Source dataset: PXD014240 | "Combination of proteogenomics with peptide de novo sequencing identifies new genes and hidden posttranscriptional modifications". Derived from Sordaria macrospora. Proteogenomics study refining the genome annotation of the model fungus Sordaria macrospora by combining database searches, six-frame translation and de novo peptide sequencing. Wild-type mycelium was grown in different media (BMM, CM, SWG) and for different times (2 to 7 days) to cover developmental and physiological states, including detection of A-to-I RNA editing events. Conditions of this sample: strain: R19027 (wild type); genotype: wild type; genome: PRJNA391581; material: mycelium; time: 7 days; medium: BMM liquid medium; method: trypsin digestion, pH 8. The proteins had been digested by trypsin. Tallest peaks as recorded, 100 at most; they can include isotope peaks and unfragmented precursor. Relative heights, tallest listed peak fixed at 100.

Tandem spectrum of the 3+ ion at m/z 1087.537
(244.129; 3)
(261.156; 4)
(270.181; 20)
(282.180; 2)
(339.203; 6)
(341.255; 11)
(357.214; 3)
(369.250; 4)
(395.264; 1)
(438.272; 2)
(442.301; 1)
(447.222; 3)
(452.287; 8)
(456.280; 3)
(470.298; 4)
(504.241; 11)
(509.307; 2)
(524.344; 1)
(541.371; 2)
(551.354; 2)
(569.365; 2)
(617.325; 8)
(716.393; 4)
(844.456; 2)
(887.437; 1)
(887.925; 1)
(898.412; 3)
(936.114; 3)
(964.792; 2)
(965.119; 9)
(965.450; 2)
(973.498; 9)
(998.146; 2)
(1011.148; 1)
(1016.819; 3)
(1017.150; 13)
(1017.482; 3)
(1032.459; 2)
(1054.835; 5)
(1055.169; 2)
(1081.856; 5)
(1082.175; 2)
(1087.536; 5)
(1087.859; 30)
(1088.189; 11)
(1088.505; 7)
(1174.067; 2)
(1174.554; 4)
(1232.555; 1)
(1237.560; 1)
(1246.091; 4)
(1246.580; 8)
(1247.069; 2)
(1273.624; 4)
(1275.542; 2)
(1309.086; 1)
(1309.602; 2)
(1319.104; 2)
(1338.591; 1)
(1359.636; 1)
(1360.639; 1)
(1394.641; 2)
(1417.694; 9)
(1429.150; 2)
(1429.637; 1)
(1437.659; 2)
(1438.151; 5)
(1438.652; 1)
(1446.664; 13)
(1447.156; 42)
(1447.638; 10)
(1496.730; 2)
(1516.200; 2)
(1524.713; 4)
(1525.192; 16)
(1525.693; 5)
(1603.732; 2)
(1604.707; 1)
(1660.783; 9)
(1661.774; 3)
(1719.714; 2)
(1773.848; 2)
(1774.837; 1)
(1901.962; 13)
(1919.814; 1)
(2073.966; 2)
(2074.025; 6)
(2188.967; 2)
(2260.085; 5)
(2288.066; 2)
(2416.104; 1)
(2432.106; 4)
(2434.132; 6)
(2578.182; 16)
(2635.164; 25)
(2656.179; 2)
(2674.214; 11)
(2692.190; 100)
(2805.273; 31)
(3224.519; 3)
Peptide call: VLGVSLGGSGSSGEGDKLGGEGSGKDEQVLGGEGGK, secure, 99%
Modifications: none | Formula: C133H222N40O55 | Bond coverage: 25 of 35 | Measured neutral mass: 3259.589 Da | Residues the ladder does not order: V1-L2, G13-E14, G15-D16, G20-E21, G22-S23, G24-D26, G32-E33, G34-K36
Fragment ions: 2692.19 (y30) | 1447.16 (y32 2+ isotope) | 2805.27 (y31) | 2635.16 (y29) | 270.18 (b3) | 2578.18 (y28) | 1901.96 (y20) | 1446.66 (y32 2+) | 341.26 (a4) | 2674.21 (y30-H2O) | 504.24 (y6) | 1417.69 (y15) | 1660.78 (y18) | 973.50 (y10) | 617.33 (y7) | 2074.03 (y22) | 2434.13 (y26) | 1438.15 (y32-NH3 2+) | 1087.54 (p 3+) | 2260.09 (y24) | 1081.86 (p-NH3 3+) | 1246.09 (y27 2+) | 369.25 (b4) | 1524.71 (y34 2+) | 261.16 (y3) | 1273.62 (y13) | 716.39 (y8) | 357.21 (DKL internal) | 456.28 (b5) | 1661.77 (y18 isotope) | 1016.82 (y34 3+) | 244.13 (y3-NH3) | 447.22 (y5) | 438.27 (b5-H2O) | 541.37 (a6) | 1394.64 (y31-NH3 2+) | 1603.73 (y17) | 551.35 (b6-H2O) | 1174.07 (y25 2+) | 569.37 (b6) | 844.46 (y9) | 1773.85 (y19) | 1516.20 (y34-NH3 2+) | 2288.07 (b26) | 1437.66 (y32-H2O 2+) | 887.44 (y19 2+) | 2416.10 (y26-H2O) | 1309.09 (y29-H2O 2+) | 1438.65 (y32-NH3 2+ isotope) | 1774.84 (y19 isotope) | 1359.64 (b16) | 1237.56 (y27-NH3 2+) | 1360.64 (b16 isotope)